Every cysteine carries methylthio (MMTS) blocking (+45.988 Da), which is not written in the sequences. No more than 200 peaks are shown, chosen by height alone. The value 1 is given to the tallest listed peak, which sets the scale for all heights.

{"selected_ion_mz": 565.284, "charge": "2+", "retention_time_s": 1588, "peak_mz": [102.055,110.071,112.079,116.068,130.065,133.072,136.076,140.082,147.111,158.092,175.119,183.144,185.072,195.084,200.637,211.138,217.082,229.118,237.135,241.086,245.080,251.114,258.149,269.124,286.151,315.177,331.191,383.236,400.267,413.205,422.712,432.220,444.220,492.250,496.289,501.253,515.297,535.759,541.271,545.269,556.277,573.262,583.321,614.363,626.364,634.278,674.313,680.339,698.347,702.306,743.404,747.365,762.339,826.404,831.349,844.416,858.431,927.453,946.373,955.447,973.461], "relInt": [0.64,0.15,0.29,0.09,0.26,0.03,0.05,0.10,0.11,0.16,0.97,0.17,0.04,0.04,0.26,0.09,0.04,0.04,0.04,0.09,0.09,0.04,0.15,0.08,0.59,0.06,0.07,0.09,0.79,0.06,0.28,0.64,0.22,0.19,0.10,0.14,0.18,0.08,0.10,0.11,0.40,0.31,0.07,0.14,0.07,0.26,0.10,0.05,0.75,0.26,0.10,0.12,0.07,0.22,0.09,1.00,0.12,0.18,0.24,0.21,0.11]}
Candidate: (+42.01)-SRPLSDQER (99%)
Elemental formula: C45H76N16O18 | Monoisotopic mass: 1128.5523 Da | Explained intensity: 55%
Annotation: y1 = 175.119; y3 = 432.220; y5 = 634.278; y6 = 747.365; y7 = 844.416; y7++ = 422.712; b2 = 286.151; b4 = 496.289; b5 = 583.321; b6 = 698.347; b7 = 826.404; b8 = 955.447; y1-NH3 = 158.092; y8-NH3++ = 492.250; b2-NH3 = 269.124; b6-H2O = 680.339; a1 = 102.055; a8 = 927.453; precursor-H2O++ = 556.277; internal PLSD = 413.205

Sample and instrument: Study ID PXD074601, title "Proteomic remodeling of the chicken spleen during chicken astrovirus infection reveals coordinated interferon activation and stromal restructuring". The biological source of the sample is Gallus gallus. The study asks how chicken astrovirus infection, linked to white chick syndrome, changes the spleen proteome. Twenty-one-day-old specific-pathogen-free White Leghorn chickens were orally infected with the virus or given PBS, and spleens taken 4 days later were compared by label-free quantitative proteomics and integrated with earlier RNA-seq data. The sample: strain: specific-pathogen-free White Leghorn; material: spleen; time: 4 days post-infection. Protein cleavage by trypsin. Instrument | Q Exactive.